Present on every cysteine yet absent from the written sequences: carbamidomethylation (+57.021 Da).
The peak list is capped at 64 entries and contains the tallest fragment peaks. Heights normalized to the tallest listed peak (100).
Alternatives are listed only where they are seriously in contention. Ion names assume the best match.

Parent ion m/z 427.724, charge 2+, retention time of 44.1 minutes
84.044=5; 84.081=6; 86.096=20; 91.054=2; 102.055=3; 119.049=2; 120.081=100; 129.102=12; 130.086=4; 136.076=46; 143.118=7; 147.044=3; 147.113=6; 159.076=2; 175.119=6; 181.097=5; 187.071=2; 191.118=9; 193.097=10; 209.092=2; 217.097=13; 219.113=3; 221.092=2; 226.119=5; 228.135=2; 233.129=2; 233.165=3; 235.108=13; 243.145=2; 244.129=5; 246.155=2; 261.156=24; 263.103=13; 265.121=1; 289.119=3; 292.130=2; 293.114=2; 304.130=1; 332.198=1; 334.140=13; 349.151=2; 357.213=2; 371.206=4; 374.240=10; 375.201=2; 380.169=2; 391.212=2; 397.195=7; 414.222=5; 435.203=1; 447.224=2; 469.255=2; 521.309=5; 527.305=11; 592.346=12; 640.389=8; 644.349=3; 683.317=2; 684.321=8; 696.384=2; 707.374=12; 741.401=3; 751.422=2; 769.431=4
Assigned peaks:
* 84.08 = Imm-K-NH3
* 86.10 = Imm-L/I
* 120.08 = Imm-F
* 129.10 = y1-H2O
* 130.09 = y1-NH3
* 147.11 = y1
* 159.08 = internal DA-CO
* 187.07 = internal DA
* 191.12 = internal AF-CO
* 219.11 = internal AF
* 228.14 = internal IN
* 235.11 = a2
* 243.15 = y2-H2O
* 244.13 = y2-NH3
* 261.16 = y2
* 263.10 = b2
* 332.20 = internal AFI
* 334.14 = b3
* 357.21 = y3-NH3
* 374.24 = y3
* 375.20 = internal FIN
* 447.22 = internal DAFI
* 521.31 = y4
* 592.35 = y5
* 707.37 = y6
Rank 1: FDAFINK
Conf.: high, 99%
Modified residues: none
Formula: C41H59N9O11
Calculated mass: 853.4334 Da
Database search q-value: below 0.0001
From protein: HR-like lesion-inducer (KIW84_032082, A0A9D4XSC9)
Order taken from the database: none

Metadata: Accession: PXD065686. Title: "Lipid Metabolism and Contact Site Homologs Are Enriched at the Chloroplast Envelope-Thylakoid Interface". Biological source: Lathyrus oleraceus. The sample: material: chloroplast membrane fraction; extract: sucrose gradient membrane fraction, in-gel tryptic digest. The enzyme used for digestion was trypsin. Data were collected on Orbitrap Eclipse.